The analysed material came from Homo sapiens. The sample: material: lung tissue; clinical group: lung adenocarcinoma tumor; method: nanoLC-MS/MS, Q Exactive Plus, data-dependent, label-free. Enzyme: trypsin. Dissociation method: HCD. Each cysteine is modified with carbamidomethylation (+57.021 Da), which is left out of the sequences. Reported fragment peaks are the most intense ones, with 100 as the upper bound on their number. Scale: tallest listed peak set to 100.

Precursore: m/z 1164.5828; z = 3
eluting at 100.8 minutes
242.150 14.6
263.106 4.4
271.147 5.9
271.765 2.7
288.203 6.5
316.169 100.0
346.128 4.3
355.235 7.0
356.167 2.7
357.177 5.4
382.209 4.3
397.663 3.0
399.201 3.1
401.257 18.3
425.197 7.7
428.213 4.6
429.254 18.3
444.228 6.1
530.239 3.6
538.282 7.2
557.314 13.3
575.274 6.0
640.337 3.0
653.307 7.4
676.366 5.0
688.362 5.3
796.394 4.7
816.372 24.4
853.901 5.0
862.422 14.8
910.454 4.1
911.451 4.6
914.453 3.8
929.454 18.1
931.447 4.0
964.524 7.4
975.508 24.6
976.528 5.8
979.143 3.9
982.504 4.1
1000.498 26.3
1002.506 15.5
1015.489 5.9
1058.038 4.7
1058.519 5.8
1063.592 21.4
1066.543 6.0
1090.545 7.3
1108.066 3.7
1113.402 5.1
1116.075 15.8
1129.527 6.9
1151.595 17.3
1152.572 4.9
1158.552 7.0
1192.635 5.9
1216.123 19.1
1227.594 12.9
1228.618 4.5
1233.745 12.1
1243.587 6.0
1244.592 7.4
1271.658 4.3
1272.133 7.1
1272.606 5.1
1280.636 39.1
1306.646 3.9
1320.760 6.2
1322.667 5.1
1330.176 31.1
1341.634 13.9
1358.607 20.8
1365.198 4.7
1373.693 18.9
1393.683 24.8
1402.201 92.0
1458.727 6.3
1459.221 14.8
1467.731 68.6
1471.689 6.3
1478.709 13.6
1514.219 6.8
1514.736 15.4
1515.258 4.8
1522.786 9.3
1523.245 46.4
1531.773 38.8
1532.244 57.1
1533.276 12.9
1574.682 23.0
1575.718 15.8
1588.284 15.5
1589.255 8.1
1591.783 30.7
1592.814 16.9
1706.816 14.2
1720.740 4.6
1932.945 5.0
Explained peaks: 288.203 [y2], 676.366 [y5], 862.422 [y7], 975.508 [y8], 1090.545 [y9], 1227.594 [y10], 1341.634 [y11], 1478.709 [y12], 1591.783 [y13], 796.394 [y13++], 1706.816 [y14], 853.901 [y14++], 910.454 [y15++], 1932.945 [y16], 1002.506 [y17++], 1066.543 [y18++], 1116.075 [y19++], 1151.595 [y20++], 1216.123 [y21++], 1280.636 [y22++], 1330.176 [y23++], 1373.693 [y24++], 1402.201 [y25++], 1467.731 [y26++], 1531.773 [y27++], 1588.284 [y28++], 316.169 [b3], 429.254 [b4], 557.314 [b5], 688.362 [b6], 1058.038 [y18-NH3++], 1272.133 [y22-NH3++], 1365.198 [y24-NH3++], 1393.683 [y25-NH3++], 1458.727 [y26-H2O++], 1459.221 [y26-NH3++], 1523.245 [y27-NH3++], 914.453 [b9-NH3], 1243.587 [b12-NH3], 1306.646 [b24-NH3++], 401.257 [a4], 1158.552 [prec-NH3+++], 242.150 [internal IQ], 355.235 [internal LIQ], 428.213 [internal EAVQ], 1244.592 [b12-NH3 iso1]
Interpretation: MALIQMGSVEEAVQALIDLHNHDLGENHHLR isolated at M+1
ID confidence: fairly high
Other candidates: none close
Elemental formula: C149H240N46O47S2 | Calculated monoisotopic mass: 3489.7245 Da | Matched intensity: 64% | Bonds covered: 24 of 30 | Neutral mass: 3490.727 Da (M+1 peak) | Order taken from the database: M1-L3, G25-E26, N27-H29, L30-R31